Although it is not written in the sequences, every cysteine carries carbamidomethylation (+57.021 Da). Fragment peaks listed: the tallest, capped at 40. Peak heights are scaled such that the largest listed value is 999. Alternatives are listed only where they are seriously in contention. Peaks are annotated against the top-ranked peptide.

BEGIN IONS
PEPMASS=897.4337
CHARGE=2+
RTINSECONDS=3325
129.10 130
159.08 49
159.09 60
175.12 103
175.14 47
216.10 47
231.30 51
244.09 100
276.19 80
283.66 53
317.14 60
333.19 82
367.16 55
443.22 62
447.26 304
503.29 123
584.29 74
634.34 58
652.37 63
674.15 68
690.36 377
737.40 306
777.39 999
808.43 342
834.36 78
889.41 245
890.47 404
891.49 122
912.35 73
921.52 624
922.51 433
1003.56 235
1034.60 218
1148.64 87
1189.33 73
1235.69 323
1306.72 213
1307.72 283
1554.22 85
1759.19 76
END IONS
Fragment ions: y1 (175.12), y3 (333.19), y5 (503.29), y7 (737.40), y8 (808.43), y9 (921.52), y10 (1034.60), y11 (1148.64), y12 (1235.69), y13 (1306.72), b3 (244.09), a3 (216.10), y13 M+1 (1307.72)
Call: GDADQ[+0.9840]ASNILASFGLSAR (0.95); GDADQASNILASFGLSAR with an M+1 precursor (0.05)
Calculated monoisotopic mass: 1792.8592 Da | Precursor error: -3.5 ppm | Protein match: Matrin-3 (MATR3, P43243) | Position in protein: 103-120 | Protein's organism: Homo sapiens | Stretches of unproven order: G1-A3, D4-Q5, S12-F13, G14-L15, S16-A17

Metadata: The sample was taken from Homo sapiens. Proteins were proteolysed with trypsin. For these spectra the fragmentation method was HCD.